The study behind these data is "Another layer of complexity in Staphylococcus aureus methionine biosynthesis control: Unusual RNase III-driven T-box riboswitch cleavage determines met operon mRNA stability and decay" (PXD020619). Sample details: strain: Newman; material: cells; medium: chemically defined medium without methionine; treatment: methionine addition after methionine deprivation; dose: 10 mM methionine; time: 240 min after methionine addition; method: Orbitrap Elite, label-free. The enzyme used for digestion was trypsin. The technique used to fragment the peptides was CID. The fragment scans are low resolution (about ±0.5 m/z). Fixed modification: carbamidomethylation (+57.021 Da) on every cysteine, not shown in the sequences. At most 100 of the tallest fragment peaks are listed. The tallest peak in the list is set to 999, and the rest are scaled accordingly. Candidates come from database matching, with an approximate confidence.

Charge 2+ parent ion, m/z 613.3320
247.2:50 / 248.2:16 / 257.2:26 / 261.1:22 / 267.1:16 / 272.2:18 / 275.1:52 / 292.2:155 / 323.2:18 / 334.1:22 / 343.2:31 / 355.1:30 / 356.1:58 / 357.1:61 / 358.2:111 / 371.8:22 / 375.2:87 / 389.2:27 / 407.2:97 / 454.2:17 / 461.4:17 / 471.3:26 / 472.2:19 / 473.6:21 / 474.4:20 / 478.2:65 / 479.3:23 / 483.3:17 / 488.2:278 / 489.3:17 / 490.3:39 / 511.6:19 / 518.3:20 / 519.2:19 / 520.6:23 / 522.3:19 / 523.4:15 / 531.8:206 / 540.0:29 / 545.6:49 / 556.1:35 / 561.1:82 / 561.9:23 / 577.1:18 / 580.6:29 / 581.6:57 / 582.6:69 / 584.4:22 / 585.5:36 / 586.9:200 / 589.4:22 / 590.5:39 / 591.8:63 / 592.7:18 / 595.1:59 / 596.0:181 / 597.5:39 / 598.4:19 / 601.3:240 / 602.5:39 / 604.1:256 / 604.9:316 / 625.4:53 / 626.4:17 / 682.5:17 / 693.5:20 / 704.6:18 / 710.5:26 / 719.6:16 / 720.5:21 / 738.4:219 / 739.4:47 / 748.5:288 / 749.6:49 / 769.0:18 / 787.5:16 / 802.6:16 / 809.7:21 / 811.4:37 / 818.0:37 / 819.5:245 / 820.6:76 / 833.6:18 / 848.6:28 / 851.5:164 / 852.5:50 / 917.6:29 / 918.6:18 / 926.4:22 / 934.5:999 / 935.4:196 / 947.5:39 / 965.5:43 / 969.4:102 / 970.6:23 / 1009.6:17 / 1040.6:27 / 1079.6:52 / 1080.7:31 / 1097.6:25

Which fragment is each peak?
{"934.5": "y8", "748.5": "y6", "488.2": "y4", "819.5": "y7", "601.3": "y5", "738.4": "b6", "531.8": "y9^2", "935.4": "y8+i", "851.5": "b7", "292.2": "b2", "358.2": "y3-NH3", "407.2": "b3", "375.2": "y3", "820.6": "y7+i", "478.2": "b4", "625.4": "b5", "1079.6": "b9", "275.1": "b2-NH3", "852.5": "b7+i", "749.6": "y6+i", "739.4": "b6+i", "965.5": "b8", "602.5": "y5+i", "947.5": "b8-H2O", "1080.7": "b9+i", "389.2": "b3-H2O", "471.3": "y4-NH3", "479.3": "b4+i", "584.4": "y5-NH3", "261.1": "y2", "489.3": "y4+i", "626.4": "b5+i"}

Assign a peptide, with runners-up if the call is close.
1) YKDAFIINNK | confident

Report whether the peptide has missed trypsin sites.
n = 1; after K2.